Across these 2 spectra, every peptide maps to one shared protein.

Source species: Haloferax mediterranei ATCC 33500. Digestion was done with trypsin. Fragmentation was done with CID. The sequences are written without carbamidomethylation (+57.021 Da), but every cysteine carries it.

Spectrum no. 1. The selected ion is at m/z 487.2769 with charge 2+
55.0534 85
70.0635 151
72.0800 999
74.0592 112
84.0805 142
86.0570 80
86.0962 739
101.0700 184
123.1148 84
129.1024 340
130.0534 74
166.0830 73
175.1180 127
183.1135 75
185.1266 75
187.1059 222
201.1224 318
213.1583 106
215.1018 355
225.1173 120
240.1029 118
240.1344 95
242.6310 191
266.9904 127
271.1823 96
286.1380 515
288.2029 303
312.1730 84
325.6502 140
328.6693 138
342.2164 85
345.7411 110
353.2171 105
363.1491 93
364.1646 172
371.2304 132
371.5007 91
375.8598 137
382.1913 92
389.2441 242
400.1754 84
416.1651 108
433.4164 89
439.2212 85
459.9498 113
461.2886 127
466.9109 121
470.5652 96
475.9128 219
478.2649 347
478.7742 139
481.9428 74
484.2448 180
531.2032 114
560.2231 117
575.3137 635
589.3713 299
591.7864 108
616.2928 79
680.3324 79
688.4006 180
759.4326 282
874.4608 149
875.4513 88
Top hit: VDAIDTALR
Assignment confidence: highly likely, 90%
Annotation:
72.0800  V immonium
86.0962  L/I immonium
575.3137  y5
286.1380  b3
215.1018  b2
478.2649  p-H2O 2+
288.2029  y2
759.4326  y7
187.1059  a2
688.4006  y6
874.4608  y8
175.1180  y1
74.0592  T immonium
342.2164  y3-NH3
185.1266  int(AI)

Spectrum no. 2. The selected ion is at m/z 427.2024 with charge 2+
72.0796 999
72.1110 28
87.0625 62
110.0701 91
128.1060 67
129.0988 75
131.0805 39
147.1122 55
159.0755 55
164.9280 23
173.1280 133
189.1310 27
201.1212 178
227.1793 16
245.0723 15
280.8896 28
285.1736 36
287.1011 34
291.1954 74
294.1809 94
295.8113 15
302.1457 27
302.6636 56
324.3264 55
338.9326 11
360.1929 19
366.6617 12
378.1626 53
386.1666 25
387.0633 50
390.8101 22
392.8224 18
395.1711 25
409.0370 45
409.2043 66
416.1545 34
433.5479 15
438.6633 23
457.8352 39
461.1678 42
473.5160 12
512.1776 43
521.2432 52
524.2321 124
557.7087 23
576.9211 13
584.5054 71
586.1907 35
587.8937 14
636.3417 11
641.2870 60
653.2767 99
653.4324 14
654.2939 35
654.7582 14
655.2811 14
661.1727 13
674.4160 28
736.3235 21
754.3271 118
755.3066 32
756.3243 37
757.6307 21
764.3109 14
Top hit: VTEDDFK
Assignment confidence: almost certain, 99%
Annotation:
72.0796  V immonium
201.1212  b2
173.1280  a2
524.2321  y4
754.3271  y6
653.2767  y5
294.1809  y2
409.2043  y3
147.1122  y1
736.3235  y6-H2O

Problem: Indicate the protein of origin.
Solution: AAA family ATPase (spoVK, I3R831).

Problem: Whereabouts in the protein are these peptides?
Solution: VDAIDTALR (336-344), VTEDDFK (433-439).

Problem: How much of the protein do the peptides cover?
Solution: 16 of 754 residues; coverage 2%.